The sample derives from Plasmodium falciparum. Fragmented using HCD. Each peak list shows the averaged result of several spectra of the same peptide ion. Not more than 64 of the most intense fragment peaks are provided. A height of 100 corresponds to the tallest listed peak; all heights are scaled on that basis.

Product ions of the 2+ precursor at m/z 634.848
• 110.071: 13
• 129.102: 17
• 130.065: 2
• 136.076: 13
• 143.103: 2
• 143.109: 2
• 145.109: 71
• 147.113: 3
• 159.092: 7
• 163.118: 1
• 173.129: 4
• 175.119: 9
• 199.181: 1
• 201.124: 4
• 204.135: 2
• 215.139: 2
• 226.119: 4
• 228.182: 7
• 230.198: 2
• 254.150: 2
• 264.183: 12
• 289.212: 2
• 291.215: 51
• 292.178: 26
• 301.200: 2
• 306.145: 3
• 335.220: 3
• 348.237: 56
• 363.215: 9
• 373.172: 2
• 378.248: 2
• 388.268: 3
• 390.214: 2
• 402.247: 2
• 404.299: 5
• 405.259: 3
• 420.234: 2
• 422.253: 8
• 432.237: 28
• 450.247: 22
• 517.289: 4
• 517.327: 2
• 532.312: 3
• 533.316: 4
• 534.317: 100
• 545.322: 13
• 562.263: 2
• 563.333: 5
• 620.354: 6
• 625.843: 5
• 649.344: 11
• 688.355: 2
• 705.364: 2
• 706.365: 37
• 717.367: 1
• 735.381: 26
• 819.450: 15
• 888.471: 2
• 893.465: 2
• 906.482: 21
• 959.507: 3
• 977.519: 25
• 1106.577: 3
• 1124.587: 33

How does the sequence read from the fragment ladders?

Taking the precursor at m/z 634.848 with its charge of 2+, we get a neutral mass of 1267.681 Da.

We read the y series from the C-terminus, starting from water plus a proton (19.018):
y1 291.215: +272.197 = K(+144.10)
y2 348.237: +57.022 = G
y3 534.317: +186.080 = W
y4 649.344: +115.027 = D
y5 706.365: +57.021 = G
y6 819.450: +113.085 = L/I
y7 906.482: +87.032 = S
y8 977.519: +71.037 = A
Spacing between the final y ion and MH+: 291.17 = F with the terminal +144.10

The b-ion series, read from the N-terminus, with a start of 1.007 (one proton):
b1 292.178: +291.171 = F with the terminal +144.10
b2 363.215: +71.037 = A
b3 450.247: +87.032 = S
b4 563.333: +113.086 = L/I
b5 620.354: +57.021 = G
b6 735.381: +115.027 = D
The whole peptide (MH+ - H2O) lies 515.30 above the last b ion, matching an unread stretch

The matched sequence, [+144.1021]-FASLGDWGK[+144.1021], has a theoretical mass of 1267.680 Da. Note that the steps do not separate L from I.

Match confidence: very strong, 99%
Assignments:
145.109,tag ion
159.092,imm. W
173.129,internal-SL-CO
201.124,internal-SL
264.183,a1
291.215,y1
292.178,b1
335.220,a2
348.237,y2
363.215,b2
373.172,internal-SLGD
422.253,a3
432.237,b3-H2O
450.247,b3
517.289,y3-NH3
534.317,y3
545.322,b4-H2O
563.333,b4
620.354,b5
625.843,p-H2O^2
649.344,y4
688.355,y5-H2O
706.365,y5
717.367,b6-H2O
735.381,b6
819.450,y6
888.471,y7-H2O
906.482,y7
959.507,y8-H2O
977.519,y8